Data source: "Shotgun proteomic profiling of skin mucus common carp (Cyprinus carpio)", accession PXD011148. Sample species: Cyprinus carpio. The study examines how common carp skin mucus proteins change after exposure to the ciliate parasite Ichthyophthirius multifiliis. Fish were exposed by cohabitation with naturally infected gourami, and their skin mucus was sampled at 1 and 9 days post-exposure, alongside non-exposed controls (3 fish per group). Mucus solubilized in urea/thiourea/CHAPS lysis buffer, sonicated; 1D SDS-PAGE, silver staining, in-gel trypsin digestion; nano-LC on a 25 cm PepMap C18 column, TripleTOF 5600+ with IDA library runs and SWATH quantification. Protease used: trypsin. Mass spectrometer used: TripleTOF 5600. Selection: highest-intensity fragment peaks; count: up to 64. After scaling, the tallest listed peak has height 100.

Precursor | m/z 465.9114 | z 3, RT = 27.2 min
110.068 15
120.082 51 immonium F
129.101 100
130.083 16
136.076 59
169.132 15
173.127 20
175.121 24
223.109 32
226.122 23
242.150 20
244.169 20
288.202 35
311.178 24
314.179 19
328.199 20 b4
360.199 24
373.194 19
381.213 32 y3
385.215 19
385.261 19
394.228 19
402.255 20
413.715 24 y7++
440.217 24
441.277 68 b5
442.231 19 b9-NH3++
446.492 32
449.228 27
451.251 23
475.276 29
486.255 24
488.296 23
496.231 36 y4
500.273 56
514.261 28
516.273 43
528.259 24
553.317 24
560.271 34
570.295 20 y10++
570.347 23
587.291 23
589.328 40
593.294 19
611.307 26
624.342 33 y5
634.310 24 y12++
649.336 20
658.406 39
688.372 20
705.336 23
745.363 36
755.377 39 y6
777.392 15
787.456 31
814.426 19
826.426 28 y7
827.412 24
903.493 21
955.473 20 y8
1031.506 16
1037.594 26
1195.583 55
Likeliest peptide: KGAALEAMKDFSK
Estimated probability: 0.90
Alternative assignments: none
Modified residues: none | Calculated monoisotopic mass: 1394.7228 Da | Error: -7.5 ppm | Matched intensity: 23% | Bond coverage: 9 of 12 | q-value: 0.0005